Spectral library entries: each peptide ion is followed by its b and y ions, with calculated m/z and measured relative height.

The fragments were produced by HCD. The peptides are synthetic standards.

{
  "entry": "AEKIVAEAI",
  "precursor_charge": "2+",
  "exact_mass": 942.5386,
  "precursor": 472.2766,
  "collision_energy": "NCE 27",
  "mz_array": [132.102,201.087,203.139,306.689,329.182,332.182,371.211,403.219,406.729,442.266,502.287,541.334,612.372,741.414,743.466,812.451,872.509],
  "intensity_array": [1000,250,680,20,70,30,100,40,40,190,10,440,440,600,130,500,20],
  "assignment": ["y1","b2","y2","b6²⁺","b3","y3","b7²⁺","y4","b8²⁺","b4","y5","b5","b6","b7","y7","b8","y8"]
}

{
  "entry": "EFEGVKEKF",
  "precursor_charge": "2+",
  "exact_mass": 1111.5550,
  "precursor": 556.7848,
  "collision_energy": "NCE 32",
  "mz_array": [166.086,277.118,294.181,354.208,418.729,423.224,474.245,492.263,551.319,650.387,707.409,836.451,947.483],
  "intensity_array": [570,1000,310,160,110,150,170,130,450,120,570,730,170],
  "assignment": ["y1","b2","y2","y6²⁺","y7²⁺","y3","b8²⁺","y8²⁺","y4","y5","y6","y7","b8"]
}

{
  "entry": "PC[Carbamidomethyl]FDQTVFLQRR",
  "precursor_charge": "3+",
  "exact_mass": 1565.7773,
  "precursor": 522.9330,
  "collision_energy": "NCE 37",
  "mz_array": [175.119,258.091,331.220,360.219,409.753,459.279,460.277,520.186,524.307,572.363,581.820,648.245,655.354,719.431,735.370,818.500,919.547,1162.633],
  "intensity_array": [600,190,20,40,20,20,60,30,660,20,200,20,590,80,1000,30,20,10],
  "assignment": ["y1","b2","y2","y5²⁺","y6²⁺","y3","y7²⁺","b4","y8²⁺","y4","y9²⁺","b5","y10²⁺","y5","y11²⁺","y6","y7","y9"]
}

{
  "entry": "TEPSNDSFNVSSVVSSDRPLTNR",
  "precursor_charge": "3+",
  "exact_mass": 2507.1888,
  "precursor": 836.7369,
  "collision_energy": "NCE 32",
  "mz_array": [175.119,231.098,378.727,572.807,600.346,665.857,709.373,756.448,758.908,815.929,889.463,932.979,990.493,1047.514,1091.030,1139.557],
  "intensity_array": [190,262,143,71,119,95,619,95,405,619,809,1000,452,619,785,905],
  "assignment": ["y1","b2","y6²⁺","y10²⁺","y5","y12²⁺","y13²⁺","y6","y14²⁺","y15²⁺","y16²⁺","y17²⁺","y18²⁺","y19²⁺","y20²⁺","y21²⁺"]
}

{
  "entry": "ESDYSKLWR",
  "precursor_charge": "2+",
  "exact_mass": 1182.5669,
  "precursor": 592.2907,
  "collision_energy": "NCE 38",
  "mz_array": [175.119,217.082,332.109,345.208,361.198,426.740,474.282,527.769,602.377,689.409,852.473,967.500,1054.532],
  "intensity_array": [390,180,110,80,350,170,590,110,550,1000,460,300,110],
  "assignment": ["y1","b2","b3","y5²⁺","y2","y6²⁺","y3","y8²⁺","y4","y5","y6","y7","y8"]
}

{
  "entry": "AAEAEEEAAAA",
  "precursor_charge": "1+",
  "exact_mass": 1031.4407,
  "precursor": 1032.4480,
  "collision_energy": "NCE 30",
  "mz_array": [143.081,272.124,343.161,472.204,601.246,730.289,801.326,872.363],
  "intensity_array": [160,1000,910,630,940,410,690,410],
  "assignment": ["b2","b3","b4","b5","b6","b7","b8","b9"]
}

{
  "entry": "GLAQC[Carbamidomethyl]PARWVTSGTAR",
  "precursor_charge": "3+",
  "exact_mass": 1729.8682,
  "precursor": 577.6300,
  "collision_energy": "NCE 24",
  "mz_array": [171.113,175.119,242.150,296.656,370.208,404.225,427.719,491.257,517.281,520.758,530.239,552.799,570.293,592.305,601.325,620.816,664.332,681.341,691.373,743.367,745.370,780.889,854.430,877.453,1040.509],
  "intensity_array": [263,79,184,53,53,79,53,290,26,211,105,26,290,816,869,53,26,1000,79,53,605,816,53,79,53],
  "assignment": ["b2","y1","b3","y6²⁺","b4","y4","b8²⁺","y5","y9²⁺","b9²⁺","b5","y10²⁺","b10²⁺","y6","y11²⁺","b11²⁺","b12²⁺","y12²⁺","y7","b14²⁺","y13²⁺","y14²⁺","b8","y8","b9"]
}

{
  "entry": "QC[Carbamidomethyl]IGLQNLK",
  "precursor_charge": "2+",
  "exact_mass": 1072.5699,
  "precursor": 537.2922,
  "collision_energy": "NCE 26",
  "mz_array": [147.113,260.197,289.096,374.240,393.248,402.181,473.263,502.298,615.382,672.404,785.488,945.519],
  "intensity_array": [93,47,163,116,116,47,23,279,140,1000,442,70],
  "assignment": ["y1","y2","b2","y3","y7²⁺","b3","y8²⁺","y4","y5","y6","y7","y8"]
}

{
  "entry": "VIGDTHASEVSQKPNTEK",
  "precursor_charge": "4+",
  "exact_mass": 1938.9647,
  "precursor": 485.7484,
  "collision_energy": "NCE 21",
  "mz_array": [213.160,485.579,486.256,515.780,519.262,576.611,588.299,614.306,623.817,659.336],
  "intensity_array": [80,50,370,20,60,1000,10,250,10,20],
  "assignment": ["b2","y13³⁺","b5","y9²⁺","y14³⁺","y16³⁺","y5","y17³⁺","y11²⁺","y12²⁺"]
}